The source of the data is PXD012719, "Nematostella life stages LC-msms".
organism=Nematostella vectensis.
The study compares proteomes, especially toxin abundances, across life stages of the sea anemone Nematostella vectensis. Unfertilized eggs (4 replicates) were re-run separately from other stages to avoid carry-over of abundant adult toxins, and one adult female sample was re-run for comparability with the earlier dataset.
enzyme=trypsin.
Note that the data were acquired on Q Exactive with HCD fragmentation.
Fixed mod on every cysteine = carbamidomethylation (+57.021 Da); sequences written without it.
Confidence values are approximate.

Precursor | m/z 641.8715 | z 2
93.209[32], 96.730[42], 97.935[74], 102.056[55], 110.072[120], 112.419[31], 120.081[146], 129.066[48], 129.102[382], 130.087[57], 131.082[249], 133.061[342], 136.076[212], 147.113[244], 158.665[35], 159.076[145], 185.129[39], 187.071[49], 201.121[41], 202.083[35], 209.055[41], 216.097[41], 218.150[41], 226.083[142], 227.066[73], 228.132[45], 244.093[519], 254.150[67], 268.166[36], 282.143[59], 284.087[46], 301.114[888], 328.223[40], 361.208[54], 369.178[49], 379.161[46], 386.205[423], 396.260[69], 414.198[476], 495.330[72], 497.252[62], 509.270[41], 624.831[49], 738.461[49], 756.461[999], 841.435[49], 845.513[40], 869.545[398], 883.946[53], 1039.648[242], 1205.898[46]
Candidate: DQGIIPGIKVDK
Confidence in the match: secure, 99%
Could also be: nothing close
Molecular formula: C57H99N15O18
Mass error: -0.6 ppm
Matched intensity: 68%
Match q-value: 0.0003
Residues whose order the peaks leave open: D1-Q2, P6-K9, V10-D11
Assignments: 756.461 y7, 301.114 b3, 244.093 b2, 414.198 b4, 386.205 a4, 869.545 y8, 129.102 y1-H2O, 147.113 y1, 1039.648 y10, 226.083 b2-H2O, 227.066 b2-NH3, 495.330 internal-PGIKV, 396.260 internal-PGIK, 130.087 y1-NH3, 361.208 y3, 284.087 b3-NH3, 509.270 b5-H2O, 216.097 a2, 268.166 internal-IPG